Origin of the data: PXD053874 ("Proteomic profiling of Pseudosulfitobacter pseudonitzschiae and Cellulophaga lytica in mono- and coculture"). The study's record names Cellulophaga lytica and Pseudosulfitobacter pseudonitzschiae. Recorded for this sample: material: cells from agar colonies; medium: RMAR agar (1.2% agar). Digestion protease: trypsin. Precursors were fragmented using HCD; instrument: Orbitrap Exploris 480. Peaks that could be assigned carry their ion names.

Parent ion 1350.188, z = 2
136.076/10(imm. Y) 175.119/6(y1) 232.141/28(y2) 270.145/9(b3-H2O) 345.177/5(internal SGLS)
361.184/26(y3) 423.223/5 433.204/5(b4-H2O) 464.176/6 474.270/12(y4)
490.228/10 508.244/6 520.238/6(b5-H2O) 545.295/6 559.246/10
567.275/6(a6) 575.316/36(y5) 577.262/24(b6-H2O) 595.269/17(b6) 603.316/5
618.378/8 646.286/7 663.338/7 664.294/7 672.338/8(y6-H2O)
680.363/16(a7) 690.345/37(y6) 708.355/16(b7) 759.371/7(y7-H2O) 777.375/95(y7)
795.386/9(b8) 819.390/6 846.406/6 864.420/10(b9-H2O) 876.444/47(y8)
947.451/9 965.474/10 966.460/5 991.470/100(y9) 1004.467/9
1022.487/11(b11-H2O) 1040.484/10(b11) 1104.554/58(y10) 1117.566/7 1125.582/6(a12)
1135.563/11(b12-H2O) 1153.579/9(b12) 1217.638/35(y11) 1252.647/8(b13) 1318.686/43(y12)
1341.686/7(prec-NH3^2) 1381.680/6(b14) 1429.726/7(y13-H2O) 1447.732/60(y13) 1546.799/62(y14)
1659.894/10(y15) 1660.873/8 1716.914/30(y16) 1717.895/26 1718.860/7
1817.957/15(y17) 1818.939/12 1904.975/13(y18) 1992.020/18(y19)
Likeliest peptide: LSSYSGLSSTGIVETLIDVSDTIEGR (prob. 99%)
Chemical formula: C115H191N29O45
Theoretical neutral mass: 2698.3549 Da
Explained intensity: 84%
Backbone bonds with an ion: 20 of 25
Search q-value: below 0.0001
Taxon: Cellulophaga lytica
Order not shown by the fragments: L1-G6